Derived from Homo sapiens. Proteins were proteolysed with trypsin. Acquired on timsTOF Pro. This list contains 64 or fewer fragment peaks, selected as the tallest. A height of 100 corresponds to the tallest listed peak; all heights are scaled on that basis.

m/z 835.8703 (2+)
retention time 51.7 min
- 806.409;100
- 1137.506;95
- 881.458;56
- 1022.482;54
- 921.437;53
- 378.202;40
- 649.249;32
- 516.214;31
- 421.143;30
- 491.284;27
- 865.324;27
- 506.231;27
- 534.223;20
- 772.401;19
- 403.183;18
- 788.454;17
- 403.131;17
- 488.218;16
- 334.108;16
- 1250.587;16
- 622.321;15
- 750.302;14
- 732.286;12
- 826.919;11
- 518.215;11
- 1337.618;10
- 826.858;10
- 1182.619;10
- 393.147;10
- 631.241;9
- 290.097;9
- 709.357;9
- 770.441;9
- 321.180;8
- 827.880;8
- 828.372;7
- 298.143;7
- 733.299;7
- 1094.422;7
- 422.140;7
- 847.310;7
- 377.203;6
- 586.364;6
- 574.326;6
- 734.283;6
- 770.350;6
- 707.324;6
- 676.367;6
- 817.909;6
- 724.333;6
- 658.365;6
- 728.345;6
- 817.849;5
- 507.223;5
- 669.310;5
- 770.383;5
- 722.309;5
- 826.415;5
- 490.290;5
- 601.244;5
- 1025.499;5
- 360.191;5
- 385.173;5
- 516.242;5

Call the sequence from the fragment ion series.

With m/z 835.8703 and charge 2+, the precursor has a neutral mass of 1669.726 Da.

y series read C-terminus first; origin at water plus a proton (19.018):
y 321.180: +302.162 = residues left unassigned
y 378.202: +57.022 = G
y 491.284: +113.082 = L/I
y 622.321: +131.037 = M
y 709.357: +87.036 = S
y 806.409: +97.052 = P
y 921.437: +115.028 = D
y 1022.482: +101.045 = T
y 1137.506: +115.024 = D
y 1250.587: +113.081 = L/I
y 1337.618: +87.031 = S
Intact peptide (MH+) less the final y ion: 333.12 = a gap consistent with M(+15.99) + W

b series from the N-terminal end, starting value H+ (1.007):
b 334.108: +333.101 = a gap consistent with M(+15.99) + W
b 421.143: +87.035 = S
b 534.223: +113.080 = L/I
b 649.249: +115.026 = D
b 750.302: +101.053 = T
b 865.324: +115.022 = D

These steps get as far as {333.101}SLDTDPSMLG{302.162}, leaving the gaps open. I and L are not distinguished.

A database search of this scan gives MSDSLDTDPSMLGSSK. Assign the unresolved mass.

MSD weighs 333.099, for the gap of 333.101.
SSK weighs 302.159, for the gap of 302.162.
Total: 1669.718 Da calculated, 1669.726 Da from the precursor.

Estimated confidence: 0.99
Assignments:
int(SDS) 290.097
y3 321.180
b3 334.108
y4-H2O 360.191
y4 378.202
a4 393.147
b4-H2O 403.131
int(SDSL) 403.183
b4 421.143
y5 491.284
a5 506.231
b5-H2O 516.214
b5 534.223
y6 622.321
b6-H2O 631.241
b6 649.249
y13++ 669.310
y7 709.357
a7 722.309
b7-H2O 732.286
b7 750.302
y15++ 770.350
y8 806.409
p-H2O++ 826.858
b8-H2O 847.310
b8 865.324
y9 921.437
y10 1022.482
y11 1137.506
y12 1250.587
y13 1337.618